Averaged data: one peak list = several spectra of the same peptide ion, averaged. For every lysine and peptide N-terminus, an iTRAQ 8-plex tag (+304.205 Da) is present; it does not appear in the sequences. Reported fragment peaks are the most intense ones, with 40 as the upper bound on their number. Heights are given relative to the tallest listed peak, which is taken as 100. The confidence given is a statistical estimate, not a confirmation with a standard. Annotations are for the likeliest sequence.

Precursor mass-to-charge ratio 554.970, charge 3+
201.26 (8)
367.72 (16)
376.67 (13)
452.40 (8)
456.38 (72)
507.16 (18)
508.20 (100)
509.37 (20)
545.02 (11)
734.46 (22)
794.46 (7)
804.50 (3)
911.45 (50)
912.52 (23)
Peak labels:
ion	m/z
y2	508.20
y4^2+	376.67
b5	911.45
b5^2+	456.38
y4-H2O	734.46
y4-H2O^2+	367.72
b4-H2O	794.46
y2 M+1	509.37
b5 M+1	912.52
Suggested sequence: WSAYVEDGK [strong, 90%]
PTMs: only the fixed ones
Chemical formula: C62[13C]14H115N17[15N]2O22
Matched intensity: 87%

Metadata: Sample: Arabidopsis thaliana. The technique used to fragment the peptides was CID. Fragment m/z values are accurate only to about 0.5.